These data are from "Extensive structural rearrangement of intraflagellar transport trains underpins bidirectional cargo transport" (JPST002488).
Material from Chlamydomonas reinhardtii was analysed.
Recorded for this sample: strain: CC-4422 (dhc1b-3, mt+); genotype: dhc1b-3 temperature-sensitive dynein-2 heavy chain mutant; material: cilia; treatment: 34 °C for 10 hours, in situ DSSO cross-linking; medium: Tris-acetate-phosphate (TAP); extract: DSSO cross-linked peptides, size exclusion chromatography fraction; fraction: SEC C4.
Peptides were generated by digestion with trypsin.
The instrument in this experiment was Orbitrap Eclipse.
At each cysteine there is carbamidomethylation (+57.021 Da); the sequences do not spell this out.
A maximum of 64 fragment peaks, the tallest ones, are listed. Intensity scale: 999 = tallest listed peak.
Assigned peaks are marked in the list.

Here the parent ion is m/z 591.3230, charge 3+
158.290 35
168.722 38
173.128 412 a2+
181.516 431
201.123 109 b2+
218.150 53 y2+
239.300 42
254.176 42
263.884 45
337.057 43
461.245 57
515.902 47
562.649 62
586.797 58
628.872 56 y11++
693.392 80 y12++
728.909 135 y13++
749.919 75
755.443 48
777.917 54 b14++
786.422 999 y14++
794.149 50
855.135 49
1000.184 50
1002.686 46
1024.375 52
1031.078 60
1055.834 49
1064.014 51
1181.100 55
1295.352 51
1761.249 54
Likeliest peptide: SLDAEQIRAEKEALAK (0.90)
PTMs: none
Calculated monoisotopic mass: 1770.9476 Da
Matched intensity: 54%
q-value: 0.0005
Neutral mass: 1770.947 Da